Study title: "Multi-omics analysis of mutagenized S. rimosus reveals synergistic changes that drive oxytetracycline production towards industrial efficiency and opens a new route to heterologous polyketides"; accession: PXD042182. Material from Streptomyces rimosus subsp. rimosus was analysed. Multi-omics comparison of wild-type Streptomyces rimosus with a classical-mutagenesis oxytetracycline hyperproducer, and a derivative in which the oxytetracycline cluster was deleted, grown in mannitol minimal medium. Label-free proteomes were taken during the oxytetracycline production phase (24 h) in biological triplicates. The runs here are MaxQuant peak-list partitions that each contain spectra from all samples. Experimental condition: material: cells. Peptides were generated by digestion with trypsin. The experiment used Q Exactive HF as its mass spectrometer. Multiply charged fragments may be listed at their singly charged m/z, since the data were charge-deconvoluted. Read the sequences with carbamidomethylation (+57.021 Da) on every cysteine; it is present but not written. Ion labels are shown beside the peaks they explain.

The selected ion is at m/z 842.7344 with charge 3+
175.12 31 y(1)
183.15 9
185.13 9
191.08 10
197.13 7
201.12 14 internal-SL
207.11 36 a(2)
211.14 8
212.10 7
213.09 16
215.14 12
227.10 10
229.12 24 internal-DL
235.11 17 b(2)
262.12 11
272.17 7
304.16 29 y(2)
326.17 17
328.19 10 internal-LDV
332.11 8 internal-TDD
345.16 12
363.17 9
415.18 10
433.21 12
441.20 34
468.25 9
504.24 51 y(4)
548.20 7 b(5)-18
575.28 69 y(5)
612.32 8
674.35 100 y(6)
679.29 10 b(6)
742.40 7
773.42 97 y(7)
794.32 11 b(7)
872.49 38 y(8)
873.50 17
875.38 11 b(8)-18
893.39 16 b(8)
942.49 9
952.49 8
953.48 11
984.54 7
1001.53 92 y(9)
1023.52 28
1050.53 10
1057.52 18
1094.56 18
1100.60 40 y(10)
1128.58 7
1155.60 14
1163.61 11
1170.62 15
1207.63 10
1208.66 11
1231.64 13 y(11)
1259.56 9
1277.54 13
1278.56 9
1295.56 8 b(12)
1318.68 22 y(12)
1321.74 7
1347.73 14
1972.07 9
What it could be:
1. SFTDDLDVDSLSMVEVVVAAEER (99%)
Chemical formula: C107H172N26O42S | Calculated mass: 2525.1843 Da | Share of listed intensity explained: 61% | Bond coverage: 15 of 22 | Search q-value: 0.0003 | Order not shown by the fragments: S1-F2, T3-L6, D9-L11, A20-E21